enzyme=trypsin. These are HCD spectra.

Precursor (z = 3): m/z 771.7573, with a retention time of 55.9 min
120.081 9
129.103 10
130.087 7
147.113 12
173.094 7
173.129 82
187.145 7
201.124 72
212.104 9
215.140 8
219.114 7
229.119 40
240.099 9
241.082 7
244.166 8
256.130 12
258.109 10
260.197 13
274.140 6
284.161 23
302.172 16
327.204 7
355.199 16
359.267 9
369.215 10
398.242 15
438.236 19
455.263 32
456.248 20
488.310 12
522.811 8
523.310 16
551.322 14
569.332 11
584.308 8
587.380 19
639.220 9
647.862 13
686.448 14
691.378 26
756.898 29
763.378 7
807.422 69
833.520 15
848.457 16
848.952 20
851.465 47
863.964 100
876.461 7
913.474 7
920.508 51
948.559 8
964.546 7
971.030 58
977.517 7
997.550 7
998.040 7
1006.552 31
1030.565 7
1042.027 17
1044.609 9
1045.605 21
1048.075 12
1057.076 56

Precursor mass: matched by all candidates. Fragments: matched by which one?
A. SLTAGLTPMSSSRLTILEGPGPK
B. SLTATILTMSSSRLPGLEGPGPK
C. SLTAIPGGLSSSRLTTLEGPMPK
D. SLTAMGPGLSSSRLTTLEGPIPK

B, SLTATILTMSSSRLPGLEGPGPK.

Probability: 99%
Fragment ions:
129.103,y1-H2O
130.087,y1-NH3
147.113,y1
173.094,internal TA
173.129,a2
187.145,internal LT-CO
201.124,b2
212.104,internal GPG
215.140,internal LT
244.166,y2
256.130,internal TAT-H2O
274.140,internal TAT
284.161,b3-H2O
302.172,b3
355.199,b4-H2O
398.242,y4
438.236,y5-NH3
455.263,y5
456.248,b5-H2O
569.332,b6-H2O
584.308,y6
647.862,y13^2+
691.378,y14^2+
756.898,y15^2+
807.422,y16^2+
851.465,y9
863.964,y17^2+
920.508,y18^2+
964.546,y10
971.030,y19^2+
997.550,y20-H2O^2+
998.040,b20-H2O^2+
1006.552,y20^2+
1048.075,y21-H2O^2+
1057.076,y21^2+